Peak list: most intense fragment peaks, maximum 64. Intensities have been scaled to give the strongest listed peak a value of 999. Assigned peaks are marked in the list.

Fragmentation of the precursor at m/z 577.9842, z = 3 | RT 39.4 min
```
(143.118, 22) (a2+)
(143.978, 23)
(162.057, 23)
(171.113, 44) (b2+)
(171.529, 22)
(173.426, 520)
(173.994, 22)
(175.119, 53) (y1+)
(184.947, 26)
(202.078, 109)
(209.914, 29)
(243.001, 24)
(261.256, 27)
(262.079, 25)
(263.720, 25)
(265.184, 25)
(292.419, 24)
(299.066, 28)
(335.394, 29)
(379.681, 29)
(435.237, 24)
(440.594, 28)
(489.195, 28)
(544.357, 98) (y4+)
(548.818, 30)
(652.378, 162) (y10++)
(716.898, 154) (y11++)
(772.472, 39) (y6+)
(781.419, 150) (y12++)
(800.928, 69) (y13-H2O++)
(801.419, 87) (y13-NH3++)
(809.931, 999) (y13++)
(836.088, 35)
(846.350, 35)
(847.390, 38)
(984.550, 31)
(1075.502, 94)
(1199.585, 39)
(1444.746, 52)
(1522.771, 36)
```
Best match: IGEEFIRDLDQLKR
Assignment confidence: almost certain
Alternatives: n/a
Modified residues: none
Chemical formula: C76H126N22O24
Precursor error: -0.4 ppm
Backbone bonds with an ion: 7 of 13
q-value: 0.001
Organism: Salmo salar
Precursor neutral mass: 1730.931 Da

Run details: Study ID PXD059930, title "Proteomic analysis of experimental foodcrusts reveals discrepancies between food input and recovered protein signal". Peptides were produced with trypsin as the protease. Fragmentation was carried out by HCD, with Orbitrap Fusion as the instrument.